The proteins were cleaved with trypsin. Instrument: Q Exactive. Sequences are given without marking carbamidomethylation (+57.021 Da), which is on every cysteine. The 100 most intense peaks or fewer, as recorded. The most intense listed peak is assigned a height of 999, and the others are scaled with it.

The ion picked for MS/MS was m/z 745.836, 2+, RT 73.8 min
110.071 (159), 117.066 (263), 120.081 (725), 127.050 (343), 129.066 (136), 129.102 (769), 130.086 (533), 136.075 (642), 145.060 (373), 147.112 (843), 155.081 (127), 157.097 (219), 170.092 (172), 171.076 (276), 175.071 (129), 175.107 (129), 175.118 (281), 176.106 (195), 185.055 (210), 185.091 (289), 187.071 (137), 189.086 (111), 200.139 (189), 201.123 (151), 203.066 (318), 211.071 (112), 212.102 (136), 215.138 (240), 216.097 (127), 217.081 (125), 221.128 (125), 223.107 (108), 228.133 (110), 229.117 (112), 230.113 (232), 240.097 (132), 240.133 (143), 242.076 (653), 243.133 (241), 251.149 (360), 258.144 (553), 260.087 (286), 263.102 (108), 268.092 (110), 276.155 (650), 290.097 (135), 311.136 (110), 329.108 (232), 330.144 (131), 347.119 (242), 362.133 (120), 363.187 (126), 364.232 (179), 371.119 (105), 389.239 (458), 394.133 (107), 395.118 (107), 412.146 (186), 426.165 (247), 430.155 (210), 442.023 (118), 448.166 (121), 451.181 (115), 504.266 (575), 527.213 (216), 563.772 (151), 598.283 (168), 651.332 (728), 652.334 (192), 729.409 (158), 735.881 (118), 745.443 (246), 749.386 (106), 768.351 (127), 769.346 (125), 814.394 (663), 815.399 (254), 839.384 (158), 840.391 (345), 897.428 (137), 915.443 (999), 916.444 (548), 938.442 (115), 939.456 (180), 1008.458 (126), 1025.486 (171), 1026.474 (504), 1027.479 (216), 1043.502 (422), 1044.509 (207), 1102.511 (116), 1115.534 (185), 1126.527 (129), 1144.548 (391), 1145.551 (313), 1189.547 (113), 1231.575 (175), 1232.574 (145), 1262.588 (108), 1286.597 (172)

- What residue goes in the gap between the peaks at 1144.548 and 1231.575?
  The interval measures 87.027 and matches serine (S), residue mass 87.032.

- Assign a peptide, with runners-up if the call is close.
  1. GSDSTQTYFDIEK, very high

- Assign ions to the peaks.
  m/z 117.066: a_2
m/z 120.081: immonium F
m/z 127.050: b_2-H2O
m/z 129.102: y_1-H2O
m/z 130.086: y_1-NH3
m/z 136.075: immonium Y
m/z 145.060: b_2
m/z 147.112: y_1
m/z 171.076: ST-H2O internal
m/z 175.071: SD-CO internal
m/z 185.055: SD-H2O internal
m/z 189.086: ST internal
m/z 201.123: DI-CO internal
m/z 203.066: SD internal
m/z 212.102: TQ-H2O internal
m/z 215.138: IE-CO internal
m/z 229.117: DI internal
m/z 230.113: TQ internal
m/z 242.076: b_3-H2O
m/z 243.133: IE internal
m/z 258.144: y_2-H2O
m/z 260.087: b_3
m/z 263.102: FD internal
m/z 276.155: y_2
m/z 290.097: SDS internal
m/z 311.136: YF internal
m/z 329.108: b_4-H2O
m/z 347.119: b_4
m/z 389.239: y_3
m/z 426.165: YFD internal
m/z 430.155: b_5-H2O
m/z 448.166: b_5
m/z 504.266: y_4
m/z 527.213: TYFD internal
m/z 563.772: y_9-H2O++
m/z 651.332: y_5
m/z 652.334: y_5 isotope
m/z 814.394: y_6
m/z 815.399: y_6 isotope
m/z 897.428: y_7-H2O
m/z 915.443: y_7
m/z 916.444: y_7 isotope
m/z 1025.486: y_8-H2O
m/z 1026.474: y_8-NH3
m/z 1027.479: y_8-NH3 isotope
m/z 1043.502: y_8
m/z 1044.509: y_8 isotope
m/z 1126.527: y_9-H2O
m/z 1144.548: y_9
m/z 1145.551: y_9 isotope
m/z 1231.575: y_10
m/z 1232.574: y_10 isotope

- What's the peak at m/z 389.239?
  That's y_3 at m/z 389.239, in other words the last 3 residues (IEK), charge 1+.

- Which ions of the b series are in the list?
  b2, b3, b4 and b5.